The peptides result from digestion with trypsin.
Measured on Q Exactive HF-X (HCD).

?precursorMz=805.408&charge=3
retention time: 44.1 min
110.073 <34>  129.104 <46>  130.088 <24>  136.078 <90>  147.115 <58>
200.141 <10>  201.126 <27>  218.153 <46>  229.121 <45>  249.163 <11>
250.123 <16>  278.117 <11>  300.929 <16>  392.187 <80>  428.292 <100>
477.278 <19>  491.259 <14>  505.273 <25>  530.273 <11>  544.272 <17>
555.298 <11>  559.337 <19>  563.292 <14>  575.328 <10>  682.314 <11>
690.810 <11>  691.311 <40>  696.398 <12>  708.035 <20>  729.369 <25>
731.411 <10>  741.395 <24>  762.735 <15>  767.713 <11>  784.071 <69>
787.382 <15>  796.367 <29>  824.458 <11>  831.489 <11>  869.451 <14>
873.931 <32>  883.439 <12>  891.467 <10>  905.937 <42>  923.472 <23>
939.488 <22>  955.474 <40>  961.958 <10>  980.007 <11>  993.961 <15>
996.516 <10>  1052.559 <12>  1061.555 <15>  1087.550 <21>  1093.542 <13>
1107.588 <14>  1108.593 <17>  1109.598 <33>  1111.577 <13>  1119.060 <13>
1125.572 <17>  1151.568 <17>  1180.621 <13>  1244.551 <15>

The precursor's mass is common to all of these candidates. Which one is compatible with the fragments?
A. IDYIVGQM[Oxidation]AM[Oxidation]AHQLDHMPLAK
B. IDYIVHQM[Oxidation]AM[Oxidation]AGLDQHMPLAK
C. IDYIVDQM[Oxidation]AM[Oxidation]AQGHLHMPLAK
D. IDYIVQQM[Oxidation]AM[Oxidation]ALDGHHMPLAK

Option B.

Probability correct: 99%
What each peak is:
y4 428.29
imm Y 136.08
b3 392.19
parent-CH4SO³⁺ 784.07
y1 147.12
y2 218.15
y1-H2O 129.10
b2 229.12
y16²⁺ 905.94
y17²⁺ 955.47
imm H 110.07
y10 1109.60
y16-CH4SO²⁺ 873.93
a2 201.13
b4 505.27
b13-H2O²⁺ 729.37
y1-NH3 130.09
b6 741.40
y17-CH4SO²⁺ 923.47
y8 939.49
b9 1087.55
y5 559.34
a4 477.28
b9²⁺ 544.27
b17²⁺ 993.96
internal DYIV 491.26
b7 869.45
y11 1180.62
y19²⁺ 1093.54
y6 696.40
y9 1052.56
y7 824.46
y20³⁺ 767.71
y10²⁺ 555.30
y2-H2O 200.14